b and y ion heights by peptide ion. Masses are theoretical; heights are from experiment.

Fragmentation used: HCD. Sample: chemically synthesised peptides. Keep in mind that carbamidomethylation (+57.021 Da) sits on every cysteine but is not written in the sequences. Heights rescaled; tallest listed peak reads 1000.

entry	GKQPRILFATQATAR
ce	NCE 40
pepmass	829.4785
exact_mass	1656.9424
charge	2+
* 175.119|1000 (y1+)
* 186.124|660 (b2+)
* 246.156|150 (y2+)
* 314.182|450 (b3+)
* 347.204|60 (y3+)
* 418.241|140 (y4+)
* 470.790|60 (b8++)
* 506.309|90 (b9++)
* 546.299|100 (y5+)
* 556.832|70 (b10++)
* 567.336|180 (b5+)
* 620.862|60 (b11++)
* 624.365|20 (y11++)
* 647.347|140 (y6+)
* 656.380|60 (b12++)
* 672.891|350 (y12++)
* 680.420|60 (b6+)
* 706.904|40 (b13++)
* 718.384|310 (y7+)
* 736.920|40 (y13++)
* 793.504|110 (b7+)
* 865.453|470 (y8+)
* 940.573|130 (b8+)
* 978.537|530 (y9+)
* 1011.610|200 (b9+)
* 1091.621|400 (y10+)
* 1112.657|120 (b10+)
* 1240.716|90 (b11+)
* 1311.753|70 (b12+)
* 1412.801|40 (b13+)

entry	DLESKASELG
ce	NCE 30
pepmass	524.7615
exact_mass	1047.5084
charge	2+
* 189.123|610 (y2+)
* 229.118|1000 (b2+)
* 318.166|20 (y3+)
* 358.161|200 (b3+)
* 366.182|10 (b7++)
* 430.703|50 (b8++)
* 445.193|70 (b4+)
* 476.235|30 (y5+)
* 573.288|50 (b5+)
* 604.330|140 (y6+)
* 644.325|110 (b6+)
* 691.362|630 (y7+)
* 731.357|100 (b7+)
* 820.405|1000 (y8+)
* 860.400|910 (b8+)

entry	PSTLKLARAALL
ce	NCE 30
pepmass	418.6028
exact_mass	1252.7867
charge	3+
* 132.102|700 (y1+)
* 185.092|160 (b2+)
* 245.186|100 (y2+)
* 264.163|10 (b5++)
* 286.140|260 (b3+)
* 320.705|40 (b6++)
* 399.224|110 (b4+)
* 428.292|70 (y8++)
* 434.274|80 (b8++)
* 469.793|190 (b9++)
* 484.834|20 (y9++)
* 505.311|1000 (b10++)
* 527.319|60 (b5+)
* 535.358|60 (y10++)
* 543.361|130 (y5+)
* 561.853|380 (b11++)
* 578.874|290 (y11++)
* 614.398|440 (y6+)
* 640.403|30 (b6+)
* 727.482|390 (y7+)
* 855.577|90 (y8+)
* 968.661|20 (y9+)
* 1009.615|110 (b10+)